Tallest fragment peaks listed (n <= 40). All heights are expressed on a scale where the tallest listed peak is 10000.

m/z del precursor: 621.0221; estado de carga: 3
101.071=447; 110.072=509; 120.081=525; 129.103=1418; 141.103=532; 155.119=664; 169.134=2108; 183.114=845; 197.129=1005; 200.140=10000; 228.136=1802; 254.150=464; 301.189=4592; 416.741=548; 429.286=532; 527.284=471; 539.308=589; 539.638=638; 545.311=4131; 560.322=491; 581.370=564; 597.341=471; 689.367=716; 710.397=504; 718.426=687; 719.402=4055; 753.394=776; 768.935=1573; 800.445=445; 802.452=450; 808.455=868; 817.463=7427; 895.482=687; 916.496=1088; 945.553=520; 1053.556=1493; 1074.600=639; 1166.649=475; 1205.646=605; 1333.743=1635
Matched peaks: y3 at 301.189, y4 at 429.286, y5 at 560.322, y6 at 689.367, y7 at 802.452, y8 at 916.496, y9 at 1053.556, y9 2+ at 527.284, y10 at 1166.649, y13 2+ at 719.402, y14 2+ at 768.935, y15 2+ at 817.463, y15 3+ at 545.311, b2 at 228.136, b9 at 945.553, y1-H2O at 129.103, y13-H2O 2+ at 710.397, y15-H2O 2+ at 808.455, a2 at 200.140, PV-CO internal at 169.134, PV internal at 197.129, PVG internal at 254.150, PVGTLL internal at 581.370, immonium H at 110.072
Best hit: NIPVGTLLHNIEMKPGK 99%
Molecular formula: C83H141N23O23S | Calculated monoisotopic mass: 1860.0291 Da | Mass error: +8.2 ppm | Share of listed intensity explained: 81% | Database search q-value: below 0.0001 | Protein match: Large ribosomal subunit protein uL2 (rplB, A0A8S0WLR4) | Protein positions: 134-150 | Observed mass: 1860.044 Da

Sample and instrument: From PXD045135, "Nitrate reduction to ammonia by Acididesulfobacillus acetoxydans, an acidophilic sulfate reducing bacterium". Sample organism: Acididesulfobacillus acetoxydans. Sample conditions: strain: DSM 29876; material: cells; medium: anoxic basal medium with glycerol and yeast extract; time: mid-exponential phase; treatment: nitrate as electron acceptor (20 mM nitrate). Peptides were produced with trypsin as the protease. Spectra were recorded on Orbitrap Exploris 480 using HCD fragmentation.